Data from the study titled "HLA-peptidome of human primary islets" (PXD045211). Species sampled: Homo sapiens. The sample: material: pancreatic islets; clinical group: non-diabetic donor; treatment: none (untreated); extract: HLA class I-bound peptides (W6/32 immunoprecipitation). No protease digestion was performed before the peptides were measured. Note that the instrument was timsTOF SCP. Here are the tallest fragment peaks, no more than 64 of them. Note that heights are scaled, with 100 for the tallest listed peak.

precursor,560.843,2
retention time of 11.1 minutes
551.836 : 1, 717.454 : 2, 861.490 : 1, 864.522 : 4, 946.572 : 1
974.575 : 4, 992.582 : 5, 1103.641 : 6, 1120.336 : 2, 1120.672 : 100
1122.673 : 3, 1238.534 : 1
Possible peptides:
  KQFESKIIK - 90%
Modifications: none
Elemental formula: C52H89N13O14
Bonds covered: 5 of 8
Protein match: E3 ubiquitin-protein ligase makorin-1 (MKRN1, Q9UHC7)
Protein's organism: Homo sapiens
Peak identities:
  551.836 precursor-H2O^2+
  717.454 y6
  861.490 b7
  864.522 y7
  946.572 a8
  974.575 b8
  992.582 y8
  1120.672 precursor